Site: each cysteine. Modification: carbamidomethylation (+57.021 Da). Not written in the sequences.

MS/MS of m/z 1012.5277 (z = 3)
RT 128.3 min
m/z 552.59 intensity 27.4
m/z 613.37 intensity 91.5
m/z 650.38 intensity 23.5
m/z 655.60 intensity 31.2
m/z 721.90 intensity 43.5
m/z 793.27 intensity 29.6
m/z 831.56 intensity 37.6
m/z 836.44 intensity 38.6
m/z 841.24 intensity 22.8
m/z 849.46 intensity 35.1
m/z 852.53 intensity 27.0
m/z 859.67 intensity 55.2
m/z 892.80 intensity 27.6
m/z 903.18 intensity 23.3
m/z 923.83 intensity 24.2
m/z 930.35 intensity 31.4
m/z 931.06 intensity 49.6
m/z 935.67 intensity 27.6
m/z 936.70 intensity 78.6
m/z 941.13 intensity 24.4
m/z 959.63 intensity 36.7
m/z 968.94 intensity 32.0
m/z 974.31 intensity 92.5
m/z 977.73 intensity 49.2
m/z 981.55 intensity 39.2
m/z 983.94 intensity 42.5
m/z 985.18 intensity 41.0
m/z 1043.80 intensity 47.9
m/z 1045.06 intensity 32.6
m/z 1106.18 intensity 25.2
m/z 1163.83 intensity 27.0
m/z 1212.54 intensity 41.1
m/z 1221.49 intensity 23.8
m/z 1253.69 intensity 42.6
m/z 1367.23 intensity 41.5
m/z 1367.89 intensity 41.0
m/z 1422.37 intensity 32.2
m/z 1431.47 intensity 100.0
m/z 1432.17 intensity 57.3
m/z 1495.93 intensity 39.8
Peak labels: 552.59 a(5)+, 613.37 y(5)+, 650.38 b(11)++, 859.67 y(7)+, 903.18 b(16)-H2O++, 936.70 b(8)+, 1043.80 y(9)+, 1212.54 b(22)++, 1367.23 b(24)++, 1431.47 b(26)++
Assignment: VQHTNENILYSPLSIIVALAM[Oxidation]VYM[Oxidation]GAR (90%)
PTMs: oxidation on M21 and oxidation on M24; Chemical formula: C135H219N35O40S2; Monoisotopic mass: 3034.5620 Da; Mass error: -0.2 ppm; Matched intensity: 32%; Cleavages seen: 7 of 26; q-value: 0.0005; Taxon: Gallus gallus; Observed mass: 3034.561 Da; Order taken from the database: V1-I8, L9-S11, P12-A18, L19-A20, M21-V22, Y23-M24, G25-A26

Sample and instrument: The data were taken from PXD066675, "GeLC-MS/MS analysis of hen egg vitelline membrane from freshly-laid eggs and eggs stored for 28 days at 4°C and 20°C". Material from Gallus gallus was analysed. Conditions of this sample: strain: Lohmann Tradition laying hens; material: egg vitelline membrane; time: 0 days (freshly laid); treatment: none (freshly laid). Digest: trypsin. Instrument = LTQ Orbitrap Velos. MS2 resolution: low (0.5 m/z tolerance).